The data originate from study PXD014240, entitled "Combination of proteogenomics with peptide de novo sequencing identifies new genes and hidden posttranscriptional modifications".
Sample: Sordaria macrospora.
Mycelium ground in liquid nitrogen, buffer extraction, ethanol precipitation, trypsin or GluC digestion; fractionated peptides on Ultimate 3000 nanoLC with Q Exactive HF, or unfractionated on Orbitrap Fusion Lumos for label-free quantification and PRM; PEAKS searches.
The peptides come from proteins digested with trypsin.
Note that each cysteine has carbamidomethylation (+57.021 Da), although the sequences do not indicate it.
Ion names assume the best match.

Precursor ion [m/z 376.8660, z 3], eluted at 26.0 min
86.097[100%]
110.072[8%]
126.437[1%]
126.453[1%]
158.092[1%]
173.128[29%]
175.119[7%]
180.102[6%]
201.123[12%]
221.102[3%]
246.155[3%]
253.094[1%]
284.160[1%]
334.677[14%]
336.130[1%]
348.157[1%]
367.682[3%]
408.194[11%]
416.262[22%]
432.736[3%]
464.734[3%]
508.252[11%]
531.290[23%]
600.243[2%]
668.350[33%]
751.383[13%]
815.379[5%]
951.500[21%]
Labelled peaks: 86.097 (imm(L/I)); 668.350 (y6); 173.128 (a2); 531.290 (y5); 416.262 (y4); 951.500 (y9-64); 334.677 (y6(2+)); 751.383 (y7-64); 201.123 (b2); 508.252 (y9(2+)); 408.194 (y7(2+)); 110.072 (imm(H)); 175.119 (y1); 815.379 (y7); 432.736 (y8-64(2+)); 464.734 (y8(2+)); 246.155 (y2); 253.094 (HD internal); 158.092 (y1-17); 348.157 (SLM(ox) internal)
First choice: ISLM(ox)HDGLAR, almost certain, 99%
Molecular formula: C47H81N15O15S | Theoretical neutral mass: 1127.5757 Da | Precursor error: +0.4 ppm | Explained intensity: 95% | Backbone bonds with an ion: 8 of 9 | Source protein: 40S ribosomal protein S12 (SMACR_02194, A0A8S8ZUY9) | Position in protein: 40-49 | Precursor neutral mass: 1127.576 Da | Residues the ladder does not order: G7-L8